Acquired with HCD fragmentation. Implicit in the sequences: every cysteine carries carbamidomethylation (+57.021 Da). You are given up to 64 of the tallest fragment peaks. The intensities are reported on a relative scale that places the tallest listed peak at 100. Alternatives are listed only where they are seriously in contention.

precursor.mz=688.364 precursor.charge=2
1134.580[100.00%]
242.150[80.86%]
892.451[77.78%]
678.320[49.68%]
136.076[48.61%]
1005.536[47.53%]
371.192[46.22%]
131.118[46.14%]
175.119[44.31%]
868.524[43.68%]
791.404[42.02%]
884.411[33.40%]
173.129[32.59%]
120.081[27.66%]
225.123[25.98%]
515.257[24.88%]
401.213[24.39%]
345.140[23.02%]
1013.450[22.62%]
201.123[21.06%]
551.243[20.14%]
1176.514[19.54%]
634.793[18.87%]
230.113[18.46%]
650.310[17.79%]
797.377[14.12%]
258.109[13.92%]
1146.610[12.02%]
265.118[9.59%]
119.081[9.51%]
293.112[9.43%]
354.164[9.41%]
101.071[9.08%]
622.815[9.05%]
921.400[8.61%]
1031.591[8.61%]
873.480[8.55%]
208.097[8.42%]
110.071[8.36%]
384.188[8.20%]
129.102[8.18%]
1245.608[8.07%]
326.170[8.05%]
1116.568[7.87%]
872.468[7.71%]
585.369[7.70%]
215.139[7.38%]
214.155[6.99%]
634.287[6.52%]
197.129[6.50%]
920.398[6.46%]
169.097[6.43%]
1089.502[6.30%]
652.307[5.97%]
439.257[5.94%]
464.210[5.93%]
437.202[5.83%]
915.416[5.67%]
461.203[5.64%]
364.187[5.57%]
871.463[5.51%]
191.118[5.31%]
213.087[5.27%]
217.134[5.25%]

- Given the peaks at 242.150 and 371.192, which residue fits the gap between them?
  Gap 129.042: glutamate (E), residue mass 129.043.

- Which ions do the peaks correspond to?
  175.119 -> y1, 401.213 -> y3, 515.257 -> y4, 678.320 -> y5, 791.404 -> y6, 892.451 -> y7, 1005.536 -> y8, 1134.580 -> y9, 242.150 -> b2, 371.192 -> b3, 384.188 -> y3-NH3, 1116.568 -> y9-H2O, 1245.608 -> y10-NH3, 622.815 -> y10-H2O++, 225.123 -> b2-NH3, 354.164 -> b3-NH3, 214.155 -> a2, 197.129 -> int(LT-H2O), 215.139 -> int(LT), 230.113 -> int(QE-CO), 258.109 -> int(QE), 101.071 -> imm. Q, 136.076 -> imm. Y

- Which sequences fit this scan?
  LQELTLYNPER (prob. 99%)

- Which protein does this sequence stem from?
  Insulin-like growth factor 2 mRNA-binding protein 3 (IGF2BP3, O00425), residues 315 to 325.

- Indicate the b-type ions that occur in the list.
  b2 and b3.